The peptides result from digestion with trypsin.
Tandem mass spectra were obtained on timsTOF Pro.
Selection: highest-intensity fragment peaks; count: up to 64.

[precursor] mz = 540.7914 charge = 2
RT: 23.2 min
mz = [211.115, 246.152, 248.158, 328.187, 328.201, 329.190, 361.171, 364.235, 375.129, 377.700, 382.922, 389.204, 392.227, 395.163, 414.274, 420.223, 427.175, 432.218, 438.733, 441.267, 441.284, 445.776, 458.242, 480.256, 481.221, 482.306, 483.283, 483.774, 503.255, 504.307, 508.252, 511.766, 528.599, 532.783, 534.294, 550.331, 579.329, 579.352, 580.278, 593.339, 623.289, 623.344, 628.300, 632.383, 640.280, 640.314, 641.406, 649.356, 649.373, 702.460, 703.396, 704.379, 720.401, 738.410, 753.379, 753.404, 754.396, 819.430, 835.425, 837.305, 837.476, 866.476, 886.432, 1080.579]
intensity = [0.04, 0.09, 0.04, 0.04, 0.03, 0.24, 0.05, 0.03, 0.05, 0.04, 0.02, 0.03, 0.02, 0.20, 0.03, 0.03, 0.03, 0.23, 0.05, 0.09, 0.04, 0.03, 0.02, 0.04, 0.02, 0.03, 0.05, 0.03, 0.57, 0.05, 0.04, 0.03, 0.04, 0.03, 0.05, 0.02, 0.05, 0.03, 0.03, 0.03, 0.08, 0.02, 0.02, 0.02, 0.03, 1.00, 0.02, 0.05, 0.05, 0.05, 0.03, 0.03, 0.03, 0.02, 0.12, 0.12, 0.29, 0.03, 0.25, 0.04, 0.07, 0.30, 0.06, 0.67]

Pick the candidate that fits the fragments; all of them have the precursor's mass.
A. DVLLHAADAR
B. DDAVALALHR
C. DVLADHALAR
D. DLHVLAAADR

A, DVLLHAADAR. Matched b and y ions stand at 12 for A, 1 for B, 6 for C and 5 for D.

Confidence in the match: secure, 99%
What each peak is: y2 at 246.152 | b3 at 328.187 | LLH internal at 364.235 | HAAD internal at 395.163 | y4 at 432.218 | b4 at 441.267 | y9^2+ at 483.283 | y5 at 503.255 | y6-NH3 at 623.289 | y6 at 640.314 | b6 at 649.373 | b7 at 720.401 | y7 at 753.404 | b8 at 835.425 | y8 at 866.476 | parent at 1080.579